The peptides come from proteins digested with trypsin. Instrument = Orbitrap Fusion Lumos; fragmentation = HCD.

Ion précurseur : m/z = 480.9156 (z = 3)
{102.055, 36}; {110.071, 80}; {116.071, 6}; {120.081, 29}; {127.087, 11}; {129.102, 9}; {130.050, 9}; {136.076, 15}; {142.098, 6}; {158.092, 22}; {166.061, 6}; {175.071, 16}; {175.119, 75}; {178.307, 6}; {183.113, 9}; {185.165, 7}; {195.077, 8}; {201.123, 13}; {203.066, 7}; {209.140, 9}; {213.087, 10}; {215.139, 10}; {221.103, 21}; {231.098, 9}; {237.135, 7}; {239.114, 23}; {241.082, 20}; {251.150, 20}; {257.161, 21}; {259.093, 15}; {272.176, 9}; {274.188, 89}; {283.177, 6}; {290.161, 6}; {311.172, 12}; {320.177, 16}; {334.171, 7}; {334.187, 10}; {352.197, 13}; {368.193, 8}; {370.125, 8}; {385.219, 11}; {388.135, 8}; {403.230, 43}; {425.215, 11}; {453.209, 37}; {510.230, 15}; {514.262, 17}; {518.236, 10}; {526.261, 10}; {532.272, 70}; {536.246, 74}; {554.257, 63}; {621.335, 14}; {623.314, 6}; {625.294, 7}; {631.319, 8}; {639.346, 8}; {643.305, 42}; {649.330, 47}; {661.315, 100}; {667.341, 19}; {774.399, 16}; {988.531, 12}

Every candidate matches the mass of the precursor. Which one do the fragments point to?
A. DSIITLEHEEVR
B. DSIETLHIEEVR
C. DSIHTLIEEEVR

Candidate C, DSIHTLIEEEVR.

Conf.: 99%
Ion assignments:
m/z 102.055: immonium E
m/z 110.071: immonium H
m/z 158.092: y1-NH3
m/z 175.071: a2
m/z 175.119: y1
m/z 183.113: internal-SI-H2O
m/z 201.123: internal-SI
m/z 203.066: b2
m/z 215.139: internal-TL
m/z 221.103: internal-HT-H2O
m/z 231.098: internal-EE-CO
m/z 239.114: internal-HT
m/z 241.082: internal-EE-H2O
m/z 251.150: internal-IH
m/z 257.161: y2-NH3
m/z 259.093: internal-EE
m/z 274.188: y2
m/z 334.171: b6²⁺
m/z 334.187: internal-IHT-H2O
m/z 352.197: internal-IHT
m/z 370.125: internal-EEE-H2O
m/z 385.219: y3-H2O
m/z 388.135: internal-EEE
m/z 403.230: y3
m/z 425.215: a4
m/z 453.209: b4
m/z 514.262: y4-H2O
m/z 526.261: a5
m/z 532.272: y4
m/z 536.246: b5-H2O
m/z 554.257: b5
m/z 639.346: a6
m/z 643.305: y5-H2O
m/z 649.330: b6-H2O
m/z 661.315: y5
m/z 667.341: b6
m/z 774.399: y6
m/z 988.531: y8